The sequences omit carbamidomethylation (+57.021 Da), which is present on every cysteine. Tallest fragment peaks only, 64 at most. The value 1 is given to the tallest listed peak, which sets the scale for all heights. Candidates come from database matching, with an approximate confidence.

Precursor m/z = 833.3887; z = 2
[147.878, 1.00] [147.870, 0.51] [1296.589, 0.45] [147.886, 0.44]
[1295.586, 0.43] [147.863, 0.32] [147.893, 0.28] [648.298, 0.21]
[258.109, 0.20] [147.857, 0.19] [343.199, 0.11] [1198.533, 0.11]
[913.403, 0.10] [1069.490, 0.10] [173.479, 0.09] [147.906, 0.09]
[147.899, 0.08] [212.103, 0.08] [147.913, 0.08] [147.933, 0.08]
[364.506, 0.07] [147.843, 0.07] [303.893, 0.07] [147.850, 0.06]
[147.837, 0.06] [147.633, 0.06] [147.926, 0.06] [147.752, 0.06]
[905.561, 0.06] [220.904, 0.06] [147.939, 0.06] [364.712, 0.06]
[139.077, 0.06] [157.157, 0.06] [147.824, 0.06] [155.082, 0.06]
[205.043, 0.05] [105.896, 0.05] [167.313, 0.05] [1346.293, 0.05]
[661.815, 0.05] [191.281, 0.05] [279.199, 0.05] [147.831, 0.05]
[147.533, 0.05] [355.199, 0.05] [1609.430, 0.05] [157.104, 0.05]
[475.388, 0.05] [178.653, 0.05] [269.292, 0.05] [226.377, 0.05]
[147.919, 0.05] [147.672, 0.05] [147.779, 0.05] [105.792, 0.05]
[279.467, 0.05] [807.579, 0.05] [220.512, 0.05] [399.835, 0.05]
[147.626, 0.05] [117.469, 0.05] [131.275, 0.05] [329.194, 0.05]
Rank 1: EAGLPEGVFNYCPGR
How sure: strong, 90%
Lower-ranked matches: none
PTMs: only the fixed ones
Elemental formula: C73H108N20O23S
Monoisotopic mass: 1664.7617 Da
Intensity explained: 22%
Bond coverage: 6 of 14
Precursor neutral mass: 1664.763 Da
Order taken from the database: E1-G3, G7-V8, F9-C12, P13-R15
Interpreted peaks:
329.19	y3
913.40	y7
1069.49	y9
1198.53	y10
1295.59	y11
648.30	y11 2+
258.11	b3
1296.59	y11 M+1

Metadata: The biological source of the sample is Nitratidesulfovibrio vulgaris str. Hildenborough. Conditions of this sample: strain: Hildenborough DSM 644; material: whole cell pellet; treatment: no sulfamethoxazole; dose: 0 µM; medium: hydrogen, acetate, sulfate; time: day 31, late stationary phase; extract: tryptic digest of crude extract. The proteins were cleaved with trypsin. The mass spectrometer used was Orbitrap Fusion, with HCD as the fragmentation method.